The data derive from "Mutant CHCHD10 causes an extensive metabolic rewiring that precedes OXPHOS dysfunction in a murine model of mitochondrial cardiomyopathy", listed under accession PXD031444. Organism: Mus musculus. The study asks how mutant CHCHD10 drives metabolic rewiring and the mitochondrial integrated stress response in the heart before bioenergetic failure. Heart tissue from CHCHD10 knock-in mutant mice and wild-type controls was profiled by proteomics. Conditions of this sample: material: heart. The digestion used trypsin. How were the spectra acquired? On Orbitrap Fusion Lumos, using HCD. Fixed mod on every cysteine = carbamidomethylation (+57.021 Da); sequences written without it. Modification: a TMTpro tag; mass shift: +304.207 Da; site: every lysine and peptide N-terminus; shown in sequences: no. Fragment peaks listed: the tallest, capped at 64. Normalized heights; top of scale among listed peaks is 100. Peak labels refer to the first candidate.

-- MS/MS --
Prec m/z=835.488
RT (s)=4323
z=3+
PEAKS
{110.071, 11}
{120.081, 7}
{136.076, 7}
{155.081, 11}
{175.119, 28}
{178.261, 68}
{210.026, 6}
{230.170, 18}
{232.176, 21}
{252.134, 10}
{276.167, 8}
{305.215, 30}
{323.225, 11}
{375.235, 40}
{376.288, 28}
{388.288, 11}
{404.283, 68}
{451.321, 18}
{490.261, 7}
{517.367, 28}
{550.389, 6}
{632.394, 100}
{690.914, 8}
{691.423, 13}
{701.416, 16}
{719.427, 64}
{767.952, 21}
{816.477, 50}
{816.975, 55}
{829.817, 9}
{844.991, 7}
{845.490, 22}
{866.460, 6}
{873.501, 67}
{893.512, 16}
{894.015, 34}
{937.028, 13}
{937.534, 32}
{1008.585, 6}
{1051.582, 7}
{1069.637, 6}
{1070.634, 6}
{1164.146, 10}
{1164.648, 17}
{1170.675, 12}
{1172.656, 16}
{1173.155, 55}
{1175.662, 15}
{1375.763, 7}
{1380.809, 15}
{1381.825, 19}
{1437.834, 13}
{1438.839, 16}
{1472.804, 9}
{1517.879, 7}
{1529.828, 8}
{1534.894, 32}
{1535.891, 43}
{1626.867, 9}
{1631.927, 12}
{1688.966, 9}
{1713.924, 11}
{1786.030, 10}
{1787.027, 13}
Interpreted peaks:
175.12  y1
276.17  y2
375.24  y3
490.26  y4
1069.64  y6
1170.68  y7
1380.81  y9
690.91  y9++
1437.83  y10
1534.89  y11
767.95  y11++
1688.97  y13
844.99  y13++
1786.03  y14
893.51  y14++
937.03  y15++
404.28  b1
517.37  b2
632.39  b3
719.43  b4
816.48  b5
873.50  b6
1517.88  y11-NH3
701.42  b4-H2O
376.29  a1
155.08  internal PG
252.13  internal PGP
120.08  imm F
305.22  whole tag
894.02  y14++ isotope
1070.63  y6 isotope
1438.84  y10 isotope
1535.89  y11 isotope
1787.03  y14 isotope
First choice: VLDSPGPPGPITFKDVTR 99%
Matched intensity: 62%; Cleavages seen: 15 of 17; From protein: Titin (Ttn, A2ASS6); Residues: 30234-30251